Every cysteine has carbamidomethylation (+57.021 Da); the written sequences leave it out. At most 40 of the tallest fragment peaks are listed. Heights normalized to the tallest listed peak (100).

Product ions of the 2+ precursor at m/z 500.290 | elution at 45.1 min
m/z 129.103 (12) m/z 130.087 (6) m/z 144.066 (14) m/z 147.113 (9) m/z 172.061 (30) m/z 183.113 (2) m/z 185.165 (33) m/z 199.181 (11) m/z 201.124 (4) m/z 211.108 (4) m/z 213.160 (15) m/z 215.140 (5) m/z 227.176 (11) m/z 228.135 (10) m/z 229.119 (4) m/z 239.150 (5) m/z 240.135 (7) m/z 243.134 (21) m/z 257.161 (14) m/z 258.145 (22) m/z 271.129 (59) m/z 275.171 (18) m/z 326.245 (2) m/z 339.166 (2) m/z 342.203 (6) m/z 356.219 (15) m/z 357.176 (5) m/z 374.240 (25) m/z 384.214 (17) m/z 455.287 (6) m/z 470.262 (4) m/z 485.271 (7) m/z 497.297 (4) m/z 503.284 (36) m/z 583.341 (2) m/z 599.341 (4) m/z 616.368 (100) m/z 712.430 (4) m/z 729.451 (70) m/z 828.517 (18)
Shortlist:
1) [+42.0106]-EVLLEVQK	99%
Formula: C45H78N10O15
Calculated monoisotopic mass: 998.5648 Da
Share of listed intensity explained: 97%
Protein: Protein kinase C and casein kinase substrate in neurons protein 2 (PACSIN2, Q9UNF0)
Location: 246-253
Observed mass: 998.565 Da
Assignments:
* 129.103 = y1-H2O
* 130.087 = y1-NH3
* 144.066 = a1
* 147.113 = y1
* 172.061 = b1
* 185.165 = internal VL-CO
* 199.181 = internal LL-CO
* 201.124 = internal EV-CO
* 211.108 = internal EV-H2O
* 213.160 = internal VL
* 227.176 = internal LL
* 228.135 = internal VQ
* 229.119 = internal EV
* 243.134 = a2
* 257.161 = y2-H2O
* 258.145 = y2-NH3
* 271.129 = b2
* 275.171 = y2
* 326.245 = internal VLL
* 339.166 = internal EVQ-H2O
* 342.203 = internal LEV
* 356.219 = a3
* 357.176 = internal EVQ
* 374.240 = y3
* 384.214 = b3
* 455.287 = internal VLLE
* 470.262 = internal LEVQ
* 485.271 = y4-H2O
* 497.297 = b4
* 503.284 = y4
* 599.341 = y5-NH3
* 616.368 = y5
* 712.430 = y6-NH3
* 729.451 = y6
* 828.517 = y7

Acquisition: In terms of species, the sample is from Homo sapiens. Peptides were produced with trypsin as the protease. Method used for fragmentation: HCD.